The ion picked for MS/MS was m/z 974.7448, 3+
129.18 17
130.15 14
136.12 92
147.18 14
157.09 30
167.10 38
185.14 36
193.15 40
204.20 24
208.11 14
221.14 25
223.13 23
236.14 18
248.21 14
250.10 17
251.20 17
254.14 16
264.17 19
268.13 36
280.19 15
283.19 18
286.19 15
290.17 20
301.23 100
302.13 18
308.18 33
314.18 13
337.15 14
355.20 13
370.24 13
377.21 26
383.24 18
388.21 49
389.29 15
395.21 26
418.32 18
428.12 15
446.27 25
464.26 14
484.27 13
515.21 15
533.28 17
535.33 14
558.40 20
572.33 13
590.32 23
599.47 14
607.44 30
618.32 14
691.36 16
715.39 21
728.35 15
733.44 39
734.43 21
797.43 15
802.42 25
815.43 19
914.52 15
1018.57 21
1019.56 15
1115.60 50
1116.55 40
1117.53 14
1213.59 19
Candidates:
  GYSYFTGSSPPLS[Phospho]PSTPSES[Phospho]PTFSPGK (prob. 30%)
  GYSYFTGSS[Phospho]PPLSPSTPSES[Phospho]PTFSPGK (prob. 30%)
  GYSYFTGSSPPLSPST[Phospho]PSES[Phospho]PTFSPGK (prob. 10%)
  GYSYFTGS[Phospho]SPPLSPSTPSES[Phospho]PTFSPGK (prob. 5%)
The peaks do not settle the modification site.
Measured neutral mass: 2921.213 Da
Fragment matches, taking the likeliest candidate:
ion	m/z
y1-H2O+	129.18
imm(Y)	136.12
y1+	147.18
a2+	193.15
y2+	204.20
b2+	221.14
y5++	268.13
a3+	280.19
y3-H2O+	283.19
b3-H2O+	290.17
y3+	301.23
b3+	308.18
y4-H2O+	370.24
y4+	388.21
y4+ M+1	389.29
y5+	535.33
a5+	590.32
y11++	607.44
b5+	618.32
a6+	691.36
y7-H2O+	715.39
y7+	733.44
y7+ M+1	734.43
y8-H3PO4+	802.42
y10-H3PO4+	1018.57
y10-H3PO4+ M+1	1019.56
y11-H3PO4+	1115.60
y10+	1116.55
y10+ M+1	1117.53
y11+	1213.59

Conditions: The sample was prepared from Mus musculus. Measurements were performed with Orbitrap Fusion Lumos as the instrument. MS2 resolution: low (0.5 m/z tolerance).